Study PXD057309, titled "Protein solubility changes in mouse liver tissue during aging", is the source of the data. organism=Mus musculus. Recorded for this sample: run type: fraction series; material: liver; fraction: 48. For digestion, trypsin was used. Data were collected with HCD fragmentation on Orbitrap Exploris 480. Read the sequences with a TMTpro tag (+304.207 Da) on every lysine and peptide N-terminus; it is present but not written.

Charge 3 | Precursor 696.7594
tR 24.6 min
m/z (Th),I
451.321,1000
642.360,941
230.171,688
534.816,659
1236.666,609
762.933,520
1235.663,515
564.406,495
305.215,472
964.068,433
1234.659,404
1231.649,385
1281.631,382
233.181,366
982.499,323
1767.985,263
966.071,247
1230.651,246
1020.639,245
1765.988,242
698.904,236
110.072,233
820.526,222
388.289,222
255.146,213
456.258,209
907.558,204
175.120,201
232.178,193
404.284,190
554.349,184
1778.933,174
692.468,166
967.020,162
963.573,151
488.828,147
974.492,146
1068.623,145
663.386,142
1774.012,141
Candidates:
1) KESDLSGAQIK: 0.99
Monoisotopic mass: 2087.2408 Da | Error: +7.4 ppm | Bonds covered: 7 of 10 | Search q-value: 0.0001 | From protein: Lamin-B1 (Lmnb1, P14733) | Residues: 125-135 | Taxon: Mus musculus | Measured neutral mass: 2087.256 Da | Order taken from the database: K1-D4
Peaks accounted for:
y1	451.321
y2	564.406
y3	692.468
y5	820.526
y6	907.558
y7	1020.639
b4	1068.623
b4++	534.816
b7++	663.386
b8++	698.904
b9++	762.933
cleaved tag	305.215
Another precursor seems to contribute: AKPAMPQDSVPSPR/3 at m/z 697.07, with y1 175.120, y4 456.258, y6 642.360, y9 982.499, y12 1281.631